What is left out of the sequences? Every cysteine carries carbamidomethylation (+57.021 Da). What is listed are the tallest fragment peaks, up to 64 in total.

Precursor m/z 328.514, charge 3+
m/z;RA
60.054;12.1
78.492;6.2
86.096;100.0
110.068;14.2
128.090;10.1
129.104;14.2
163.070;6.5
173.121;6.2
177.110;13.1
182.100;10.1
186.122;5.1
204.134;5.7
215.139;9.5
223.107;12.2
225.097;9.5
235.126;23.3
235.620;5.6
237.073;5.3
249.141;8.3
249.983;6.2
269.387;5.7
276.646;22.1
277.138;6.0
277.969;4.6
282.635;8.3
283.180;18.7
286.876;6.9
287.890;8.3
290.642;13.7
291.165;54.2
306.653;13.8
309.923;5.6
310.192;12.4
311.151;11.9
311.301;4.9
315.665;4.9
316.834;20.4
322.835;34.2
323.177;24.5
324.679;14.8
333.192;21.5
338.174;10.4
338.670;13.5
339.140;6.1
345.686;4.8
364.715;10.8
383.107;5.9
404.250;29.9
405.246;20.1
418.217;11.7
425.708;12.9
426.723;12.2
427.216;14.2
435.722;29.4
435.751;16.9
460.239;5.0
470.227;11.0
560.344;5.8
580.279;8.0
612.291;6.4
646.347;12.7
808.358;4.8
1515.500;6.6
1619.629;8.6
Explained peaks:
204.134	y2
291.165	y3
404.250	y4
646.347	y6
435.722	y8^2
580.279	b5
290.642	b5^2
186.122	y2-H2O
426.723	y8-H2O^2
338.670	b6-NH3^2
322.835	precursor-NH3^3
225.097	internal-SH
339.140	internal-SHN
86.096	L/I immonium
110.068	H immonium
Proposed peptides:
#1 LSHNQLSGK, probability 95%
Mods: none
Share of listed intensity explained: 40%
Backbone bonds with an ion: 5 of 8

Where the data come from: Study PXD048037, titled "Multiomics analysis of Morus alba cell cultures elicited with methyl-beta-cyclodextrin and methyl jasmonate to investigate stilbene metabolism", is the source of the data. The sample is from Morus alba. Conditions of this sample: material: suspension culture cells; extract: total protein, phenol extraction, tryptic digest; time: 48 h. Digestion: trypsin. The measurements used 6550 iFunnel Q-TOF LC/MS as the mass spectrometer and CID for fragmentation.